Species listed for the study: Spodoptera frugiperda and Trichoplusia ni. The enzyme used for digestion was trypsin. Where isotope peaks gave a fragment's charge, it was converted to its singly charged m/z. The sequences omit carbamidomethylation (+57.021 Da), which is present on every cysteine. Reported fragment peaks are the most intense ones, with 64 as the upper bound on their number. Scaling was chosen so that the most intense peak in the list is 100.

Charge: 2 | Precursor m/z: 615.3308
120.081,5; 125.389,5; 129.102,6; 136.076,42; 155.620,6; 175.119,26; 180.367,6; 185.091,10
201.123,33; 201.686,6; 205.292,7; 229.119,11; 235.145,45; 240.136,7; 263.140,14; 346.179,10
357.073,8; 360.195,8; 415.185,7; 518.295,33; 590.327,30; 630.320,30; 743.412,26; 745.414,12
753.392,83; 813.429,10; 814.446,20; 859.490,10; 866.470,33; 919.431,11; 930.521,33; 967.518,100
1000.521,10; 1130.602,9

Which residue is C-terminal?
Arginine, i.e. R.

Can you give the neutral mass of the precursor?
1228.647 Da, where the mass equals 2 times (m/z − 1.00728).

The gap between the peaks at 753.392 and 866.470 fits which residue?
The peaks are 113.078 apart, matching leucine or isoleucine (L/I) with residue mass 113.084.

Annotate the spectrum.
175.119,y1
590.327,y5
753.392,y6
866.470,y7
967.518,y8
1130.602,y9
263.140,b2
346.179,b3-H2O
235.145,a2
201.123,internal TV
136.076,Imm-Y

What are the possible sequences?
1) VYTLYSQTVR [99%]

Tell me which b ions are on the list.
b2.

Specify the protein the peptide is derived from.
Uncharacterized protein LOC113503503 (LOC113503503, A0A7E5WKK3, Trichoplusia ni), residues 47 to 56.

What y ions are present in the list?
y1, y5, y6, y7, y8 and y9.